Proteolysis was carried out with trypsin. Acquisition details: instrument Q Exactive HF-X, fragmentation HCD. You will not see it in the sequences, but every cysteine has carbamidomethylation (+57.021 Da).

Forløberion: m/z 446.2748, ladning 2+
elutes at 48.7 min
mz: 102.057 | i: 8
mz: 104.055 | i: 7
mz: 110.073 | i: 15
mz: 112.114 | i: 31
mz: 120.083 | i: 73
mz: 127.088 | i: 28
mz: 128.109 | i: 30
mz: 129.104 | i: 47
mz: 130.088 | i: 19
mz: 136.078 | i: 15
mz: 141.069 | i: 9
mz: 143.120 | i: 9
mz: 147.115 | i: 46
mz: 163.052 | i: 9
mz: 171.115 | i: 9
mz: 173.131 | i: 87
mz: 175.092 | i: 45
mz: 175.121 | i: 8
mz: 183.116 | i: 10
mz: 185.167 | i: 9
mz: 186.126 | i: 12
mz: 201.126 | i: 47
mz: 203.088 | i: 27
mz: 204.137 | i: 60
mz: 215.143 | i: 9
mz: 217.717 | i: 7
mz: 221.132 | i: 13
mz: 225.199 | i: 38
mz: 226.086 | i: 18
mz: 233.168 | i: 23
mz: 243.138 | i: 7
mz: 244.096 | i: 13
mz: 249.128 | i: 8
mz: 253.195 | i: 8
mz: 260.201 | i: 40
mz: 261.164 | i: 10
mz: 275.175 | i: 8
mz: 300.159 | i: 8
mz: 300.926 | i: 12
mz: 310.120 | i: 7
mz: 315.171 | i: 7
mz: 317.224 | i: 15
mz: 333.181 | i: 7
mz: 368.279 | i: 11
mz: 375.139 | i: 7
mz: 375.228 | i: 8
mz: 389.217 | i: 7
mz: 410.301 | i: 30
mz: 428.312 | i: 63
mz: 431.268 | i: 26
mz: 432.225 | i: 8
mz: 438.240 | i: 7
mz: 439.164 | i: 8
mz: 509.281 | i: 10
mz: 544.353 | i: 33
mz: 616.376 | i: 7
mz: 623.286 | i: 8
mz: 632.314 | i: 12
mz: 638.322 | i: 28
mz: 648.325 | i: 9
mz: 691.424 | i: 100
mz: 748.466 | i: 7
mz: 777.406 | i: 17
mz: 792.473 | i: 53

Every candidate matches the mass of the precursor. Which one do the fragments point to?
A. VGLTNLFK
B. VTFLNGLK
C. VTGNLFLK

VTFLNGLK (B). Matched b and y fragment ions: 2 for A, 8 for B and 5 for C.

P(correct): 0.99
Fragment ions:
147.115: y1
260.201: y2
317.224: y3
431.268: y4
544.353: y5
691.424: y6
792.473: y7
201.126: b2
129.104: y1-H2O
130.088: y1-NH3
183.116: b2-H2O
173.131: a2
120.083: immonium F